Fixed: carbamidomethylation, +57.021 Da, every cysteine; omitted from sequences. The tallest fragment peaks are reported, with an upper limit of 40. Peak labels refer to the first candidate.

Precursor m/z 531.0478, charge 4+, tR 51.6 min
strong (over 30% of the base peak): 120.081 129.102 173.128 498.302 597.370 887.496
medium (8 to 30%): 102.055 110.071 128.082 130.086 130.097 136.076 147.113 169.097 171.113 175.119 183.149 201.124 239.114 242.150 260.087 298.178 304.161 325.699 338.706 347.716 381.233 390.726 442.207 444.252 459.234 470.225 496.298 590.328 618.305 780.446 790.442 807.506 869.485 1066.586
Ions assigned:
y1 +K	147.113
y4 +IW[Oxidation]Q	590.328
y6 +TV	790.442
y7 +P	887.496
y7²⁺	444.252
b4	498.302
b5 +V	597.370
b6²⁺ +P	347.716
b7 +I	807.506
b10 +SGD	1066.586
y1-H2O	129.102
y1-NH3	130.086
y3-H2O	459.234
y7-H2O	869.485
b6-H2O²⁺	338.706
int(PA)	169.097
int(IS-CO)	173.128
int(IS)	201.124
int(SGD)	260.087
int(PIS)	298.178
int(PISGD)	470.225
Ranked matches:
1) LRLDVPISGDPAPTVIW[Oxidation]QK | likely

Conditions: The sample under study is from Homo sapiens. Sample details: material: right atrium biopsy; clinical group: mitral valve regurgitation; fraction: 4. The protease used was trypsin. How were the spectra acquired? On Q Exactive, using HCD.